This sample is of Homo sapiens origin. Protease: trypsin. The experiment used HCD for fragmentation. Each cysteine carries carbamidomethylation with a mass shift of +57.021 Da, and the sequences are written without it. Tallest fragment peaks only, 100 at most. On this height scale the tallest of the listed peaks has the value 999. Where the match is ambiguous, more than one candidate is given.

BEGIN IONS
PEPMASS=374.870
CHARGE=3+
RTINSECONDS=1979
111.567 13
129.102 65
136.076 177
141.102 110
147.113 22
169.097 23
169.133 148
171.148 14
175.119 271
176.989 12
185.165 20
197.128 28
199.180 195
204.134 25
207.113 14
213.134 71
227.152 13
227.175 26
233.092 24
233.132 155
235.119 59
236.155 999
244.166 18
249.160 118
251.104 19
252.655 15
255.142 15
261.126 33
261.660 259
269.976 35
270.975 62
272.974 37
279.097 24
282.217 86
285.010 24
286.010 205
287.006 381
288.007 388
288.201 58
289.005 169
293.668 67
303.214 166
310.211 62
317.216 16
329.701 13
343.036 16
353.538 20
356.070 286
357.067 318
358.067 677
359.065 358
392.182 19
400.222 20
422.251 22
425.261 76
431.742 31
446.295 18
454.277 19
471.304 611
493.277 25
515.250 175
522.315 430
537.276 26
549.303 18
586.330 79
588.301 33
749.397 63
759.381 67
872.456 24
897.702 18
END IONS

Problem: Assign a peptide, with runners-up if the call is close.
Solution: M[Oxidation]LIYDPAKR
Chance of being right: 0.99

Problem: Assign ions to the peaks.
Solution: 236.155 y4^2, 471.304 y4, 175.119 y1, 136.076 imm Y, 303.214 y2, 233.132 a2, 586.330 y5, 293.668 y5^2, 749.397 y6, 310.211 b3-64, 588.301 b5-64, 261.126 b2, 431.742 y7^2, 197.128 b2-64, 537.276 b4, 353.538 precursor-64^3, 454.277 y4-17, 392.182 int IYD

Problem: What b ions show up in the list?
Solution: b2 and b4.

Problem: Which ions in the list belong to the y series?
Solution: y1, y2, y4, y5, y6 and y7.

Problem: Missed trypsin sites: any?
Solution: It contains 1, located after K8.